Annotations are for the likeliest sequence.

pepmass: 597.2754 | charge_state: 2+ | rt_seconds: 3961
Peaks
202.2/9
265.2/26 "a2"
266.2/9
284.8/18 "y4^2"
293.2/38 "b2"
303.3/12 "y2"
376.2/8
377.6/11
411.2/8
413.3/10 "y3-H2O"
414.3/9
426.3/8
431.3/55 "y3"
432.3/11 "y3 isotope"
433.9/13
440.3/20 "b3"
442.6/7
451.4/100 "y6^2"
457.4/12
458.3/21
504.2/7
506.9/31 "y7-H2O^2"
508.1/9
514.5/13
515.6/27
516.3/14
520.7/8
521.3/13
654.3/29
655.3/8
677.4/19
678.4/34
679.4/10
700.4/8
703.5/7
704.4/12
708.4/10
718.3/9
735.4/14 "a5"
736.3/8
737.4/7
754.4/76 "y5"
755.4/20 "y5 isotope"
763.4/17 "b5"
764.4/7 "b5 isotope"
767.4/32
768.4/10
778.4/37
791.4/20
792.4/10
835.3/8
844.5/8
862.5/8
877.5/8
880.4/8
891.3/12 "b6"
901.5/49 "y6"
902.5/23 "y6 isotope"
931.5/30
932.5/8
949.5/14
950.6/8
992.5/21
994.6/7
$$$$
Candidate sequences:
* YEFWHQQR [firm]
Modifications: none; Explained intensity: 47%; Precursor neutral mass: 1192.536 Da

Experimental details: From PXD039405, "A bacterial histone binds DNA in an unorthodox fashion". Sample conditions: organism: Bdellovibrio bacteriovorus; material: cells; extract: sucrose gradient top fraction (soluble cytosolic proteins); method: LTQ Orbitrap Velos, CID, 120 min stepped gradient. The digesting enzyme was trypsin. Fragmentation was carried out by CID. Fragment tolerance: 0.5 m/z.